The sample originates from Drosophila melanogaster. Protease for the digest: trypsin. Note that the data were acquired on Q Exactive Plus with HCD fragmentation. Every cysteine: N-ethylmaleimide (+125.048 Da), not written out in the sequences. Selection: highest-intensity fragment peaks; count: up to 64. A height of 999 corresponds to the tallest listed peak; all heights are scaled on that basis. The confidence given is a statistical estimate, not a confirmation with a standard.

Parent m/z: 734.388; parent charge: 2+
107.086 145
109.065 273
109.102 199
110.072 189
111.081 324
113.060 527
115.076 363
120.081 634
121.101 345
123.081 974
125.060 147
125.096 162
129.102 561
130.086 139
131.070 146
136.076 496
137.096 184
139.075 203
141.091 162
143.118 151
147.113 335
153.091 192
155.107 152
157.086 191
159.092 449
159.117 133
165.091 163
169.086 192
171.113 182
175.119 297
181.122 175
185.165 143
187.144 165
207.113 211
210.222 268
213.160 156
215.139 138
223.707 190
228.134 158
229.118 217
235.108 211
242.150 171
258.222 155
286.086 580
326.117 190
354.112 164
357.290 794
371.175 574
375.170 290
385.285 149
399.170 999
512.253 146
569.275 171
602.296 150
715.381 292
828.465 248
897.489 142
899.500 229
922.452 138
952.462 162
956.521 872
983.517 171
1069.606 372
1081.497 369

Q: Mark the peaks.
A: y1-H2O+ at 129.102; y1-NH3+ at 130.086; y1+ at 147.113; internal LGA at 242.150; b2+ at 286.086; a3+ at 371.175; y2+ at 375.170; b3+ at 399.170; b4+ at 512.253; b5+ at 569.275; y4+ at 602.296; y5+ at 715.381; y6+ at 828.465; y7+ at 899.500; y8+ at 956.521; y9+ at 1069.606

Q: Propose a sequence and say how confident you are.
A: CGLLGALLNLCK
Posterior probability: 0.99

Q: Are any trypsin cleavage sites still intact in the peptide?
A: No.

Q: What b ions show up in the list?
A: b2, b3, b4 and b5.

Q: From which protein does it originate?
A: Lysosomal-trafficking regulator (mv, Q9W060), residues 1895 to 1906.

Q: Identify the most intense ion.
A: The peak at m/z 399.170 comes from b3+, that is, the first 3 residues (CGL), charge 1+.